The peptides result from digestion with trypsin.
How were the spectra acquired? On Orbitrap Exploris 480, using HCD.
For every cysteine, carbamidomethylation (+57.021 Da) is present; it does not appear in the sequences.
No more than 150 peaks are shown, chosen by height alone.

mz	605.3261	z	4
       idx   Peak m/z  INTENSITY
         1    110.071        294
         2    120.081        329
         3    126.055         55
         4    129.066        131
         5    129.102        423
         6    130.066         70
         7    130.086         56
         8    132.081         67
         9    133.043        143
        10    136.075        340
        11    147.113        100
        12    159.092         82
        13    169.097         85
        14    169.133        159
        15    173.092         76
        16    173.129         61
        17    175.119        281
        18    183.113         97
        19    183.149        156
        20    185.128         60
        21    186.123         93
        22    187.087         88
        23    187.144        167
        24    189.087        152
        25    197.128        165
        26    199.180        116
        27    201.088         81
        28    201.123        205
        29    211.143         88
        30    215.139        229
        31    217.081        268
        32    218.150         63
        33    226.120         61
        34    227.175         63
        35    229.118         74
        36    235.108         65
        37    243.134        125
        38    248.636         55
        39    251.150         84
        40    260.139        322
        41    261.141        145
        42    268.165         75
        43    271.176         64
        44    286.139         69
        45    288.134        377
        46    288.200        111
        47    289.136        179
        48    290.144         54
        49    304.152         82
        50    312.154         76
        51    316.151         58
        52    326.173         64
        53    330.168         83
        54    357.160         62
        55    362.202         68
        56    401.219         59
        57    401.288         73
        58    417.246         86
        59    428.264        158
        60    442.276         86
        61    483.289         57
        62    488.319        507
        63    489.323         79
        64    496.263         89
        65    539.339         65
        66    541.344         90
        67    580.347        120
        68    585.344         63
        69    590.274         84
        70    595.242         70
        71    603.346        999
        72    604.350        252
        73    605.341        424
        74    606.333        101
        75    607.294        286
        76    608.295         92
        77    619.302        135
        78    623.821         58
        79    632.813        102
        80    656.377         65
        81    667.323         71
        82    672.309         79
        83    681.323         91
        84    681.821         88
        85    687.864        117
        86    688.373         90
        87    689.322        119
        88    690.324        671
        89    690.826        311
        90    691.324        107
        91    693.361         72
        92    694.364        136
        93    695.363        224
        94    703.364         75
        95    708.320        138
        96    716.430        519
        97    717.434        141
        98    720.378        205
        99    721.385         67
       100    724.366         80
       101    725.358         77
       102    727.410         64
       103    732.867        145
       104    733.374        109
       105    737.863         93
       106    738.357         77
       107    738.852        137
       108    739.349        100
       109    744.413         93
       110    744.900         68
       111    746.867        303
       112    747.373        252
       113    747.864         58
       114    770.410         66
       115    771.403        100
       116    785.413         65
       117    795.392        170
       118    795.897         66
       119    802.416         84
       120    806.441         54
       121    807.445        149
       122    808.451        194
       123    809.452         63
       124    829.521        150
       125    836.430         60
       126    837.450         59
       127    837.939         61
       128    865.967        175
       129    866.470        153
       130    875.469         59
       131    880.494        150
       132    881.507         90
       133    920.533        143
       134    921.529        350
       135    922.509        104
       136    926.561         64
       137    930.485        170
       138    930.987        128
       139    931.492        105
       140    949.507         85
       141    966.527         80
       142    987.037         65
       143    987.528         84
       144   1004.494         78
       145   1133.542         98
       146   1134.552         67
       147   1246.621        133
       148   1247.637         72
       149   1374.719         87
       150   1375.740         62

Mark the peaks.
603.346	y5
690.324	b12^2+
716.430	y6
488.319	y4
690.826	b12^2+ 13C
746.867	b13^2+
110.071	immonium H
175.119	y1
747.373	b13^2+ 13C
604.350	y5 13C
795.392	b14^2+
829.521	y7
717.434	y6 13C
708.320	b6
1246.621	b11-H2O
288.200	y2
691.324	b12^2+ 13C2
632.813	b11^2+
737.863	b13-H2O^2+
681.323	b12-H2O^2+
681.821	b12-H2O^2+ 13C
949.507	b8
201.088	b2
489.323	y4 13C
173.092	a2
401.288	y3
595.242	b5
286.139	int. GDL
795.897	b14^2+ 13C
326.173	int. DLP
271.176	y2-NH3
926.561	y8
585.344	y5-H2O
836.430	b7
316.151	int. IDS

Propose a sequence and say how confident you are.
AEQEHLKIEEGDLPLIDSLIR
Confidence in the match: 0.99
Probably co-isolated: TWLLSMIQSK, charge 2, m/z 603.83; its peaks: y1 147.113, b2 288.134, y3 362.202, b3 401.219, y6 693.361, y7 806.441